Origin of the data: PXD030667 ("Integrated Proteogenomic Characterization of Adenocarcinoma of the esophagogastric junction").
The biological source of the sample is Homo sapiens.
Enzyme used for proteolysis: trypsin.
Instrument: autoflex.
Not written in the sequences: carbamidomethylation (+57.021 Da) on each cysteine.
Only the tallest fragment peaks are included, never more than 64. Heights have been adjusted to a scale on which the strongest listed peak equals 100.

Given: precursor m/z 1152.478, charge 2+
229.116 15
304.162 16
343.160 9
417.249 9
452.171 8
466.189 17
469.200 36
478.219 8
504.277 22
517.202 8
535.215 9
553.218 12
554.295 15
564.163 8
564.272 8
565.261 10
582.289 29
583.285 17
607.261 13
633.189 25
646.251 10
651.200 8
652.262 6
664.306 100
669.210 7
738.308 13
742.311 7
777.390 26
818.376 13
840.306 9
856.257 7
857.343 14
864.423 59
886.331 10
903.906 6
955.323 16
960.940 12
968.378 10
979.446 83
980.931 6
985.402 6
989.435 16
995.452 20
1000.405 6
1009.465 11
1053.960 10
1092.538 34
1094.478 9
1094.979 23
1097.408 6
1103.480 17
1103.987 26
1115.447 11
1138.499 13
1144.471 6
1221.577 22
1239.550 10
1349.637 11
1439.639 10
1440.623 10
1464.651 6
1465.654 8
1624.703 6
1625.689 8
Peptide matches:
1) VENGS[+79.9663]LCDQEIDSICSIER (99%)
PTMs: phosphorylation on S5
Intensity explained: 61%
Neutral mass: 2302.941 Da
Labelled peaks: y5 664.306 | y8 979.446 | y7 864.423 | b5-98 469.200 | y9 1092.538 | b6-98 582.289 | y6 777.390 | precursor-98^2 13C 1103.987 | y10 1221.577 | y4 504.277 | precursor-98^2 1103.480 | y2 304.162 | b8 955.323 | y17-98^2 989.435 | b2 229.116 | b8-98 857.343 | y11 1349.637 | y18-98^2 1053.960 | b7 840.306 | y3 417.249 | b3 343.160 | y12 13C 1465.654 | b7-98 742.311 | y13 1624.703 | y12 1464.651 | b9-98 985.402 | y15-98^2 903.906